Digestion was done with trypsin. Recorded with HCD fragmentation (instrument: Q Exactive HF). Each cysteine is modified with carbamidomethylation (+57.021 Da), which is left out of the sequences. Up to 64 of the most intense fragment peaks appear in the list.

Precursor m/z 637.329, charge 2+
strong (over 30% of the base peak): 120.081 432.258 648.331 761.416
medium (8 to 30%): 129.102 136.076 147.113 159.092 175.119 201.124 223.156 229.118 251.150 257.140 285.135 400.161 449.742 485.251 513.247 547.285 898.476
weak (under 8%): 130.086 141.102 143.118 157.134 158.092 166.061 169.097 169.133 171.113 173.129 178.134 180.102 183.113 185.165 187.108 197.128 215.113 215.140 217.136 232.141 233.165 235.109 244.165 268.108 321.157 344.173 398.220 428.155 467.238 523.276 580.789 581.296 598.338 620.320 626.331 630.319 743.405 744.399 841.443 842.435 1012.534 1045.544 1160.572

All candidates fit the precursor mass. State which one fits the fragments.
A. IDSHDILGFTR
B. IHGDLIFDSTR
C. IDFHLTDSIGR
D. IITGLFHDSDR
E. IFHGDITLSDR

The answer is IDFHLTDSIGR, option C. Ion matches (b and y): 6 for A, 4 for B, 15 for C, 3 for D and 4 for E.

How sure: 99%
Fragment ions: 761.42 [y7] | 648.33 [y6] | 120.08 [imm(F)] | 432.26 [y4] | 285.14 [internal FH] | 175.12 [y1] | 898.48 [y8] | 485.25 [a4] | 513.25 [b4] | 229.12 [b2] | 251.15 [internal HL] | 257.14 [internal FH-CO] | 449.74 [y8++] | 547.29 [y5] | 400.16 [internal DFH] | 223.16 [internal HL-CO] | 201.12 [a2] | 1045.54 [y9] | 398.22 [internal FHL] | 158.09 [y1-NH3] | 626.33 [b5] | 743.41 [y7-H2O] | 232.14 [y2] | 143.12 [internal IG-CO] | 215.14 [internal LT] | 1160.57 [y10] | 215.11 [y2-NH3] | 598.34 [a5] | 523.28 [y9++] | 197.13 [internal LT-H2O] | 171.11 [internal IG] | 630.32 [y6-H2O] | 581.30 [y10++ isotope] | 580.79 [y10++]